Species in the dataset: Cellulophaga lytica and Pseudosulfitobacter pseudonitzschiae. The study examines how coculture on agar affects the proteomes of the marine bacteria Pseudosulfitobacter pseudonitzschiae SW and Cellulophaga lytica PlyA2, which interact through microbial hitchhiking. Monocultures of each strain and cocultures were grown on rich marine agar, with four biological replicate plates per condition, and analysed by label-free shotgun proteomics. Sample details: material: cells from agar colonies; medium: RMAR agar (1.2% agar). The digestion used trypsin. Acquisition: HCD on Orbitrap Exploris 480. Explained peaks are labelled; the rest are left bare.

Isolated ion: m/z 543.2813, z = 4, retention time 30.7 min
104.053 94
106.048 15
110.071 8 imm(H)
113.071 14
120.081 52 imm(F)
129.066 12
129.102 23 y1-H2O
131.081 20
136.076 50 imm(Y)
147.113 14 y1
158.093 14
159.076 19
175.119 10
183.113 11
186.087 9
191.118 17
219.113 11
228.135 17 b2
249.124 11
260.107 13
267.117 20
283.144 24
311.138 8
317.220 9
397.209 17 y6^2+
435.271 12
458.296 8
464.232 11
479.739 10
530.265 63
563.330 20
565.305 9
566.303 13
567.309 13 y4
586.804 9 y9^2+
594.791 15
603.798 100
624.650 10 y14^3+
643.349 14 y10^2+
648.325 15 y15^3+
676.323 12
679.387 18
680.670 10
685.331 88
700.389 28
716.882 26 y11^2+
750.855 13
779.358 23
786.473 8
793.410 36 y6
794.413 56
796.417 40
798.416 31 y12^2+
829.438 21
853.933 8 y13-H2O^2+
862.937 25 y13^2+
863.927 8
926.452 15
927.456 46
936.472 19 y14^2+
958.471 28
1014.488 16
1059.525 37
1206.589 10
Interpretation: LNAFEYFLNKHPEYKEK
Estimated confidence: 99%
Modified residues: none; Theoretical neutral mass: 2169.0895 Da; Explained intensity: 27%; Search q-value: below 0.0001; Neutral mass: 2169.096 Da
Likely interfering peptide: AGMYFTEEHQLFR [z=3] - b2 129.066, y1 175.119, b3 260.107, y3 435.271, y4 563.330, y5 700.389, y6 829.438, y7 958.471, y8 1059.525, y9 1206.589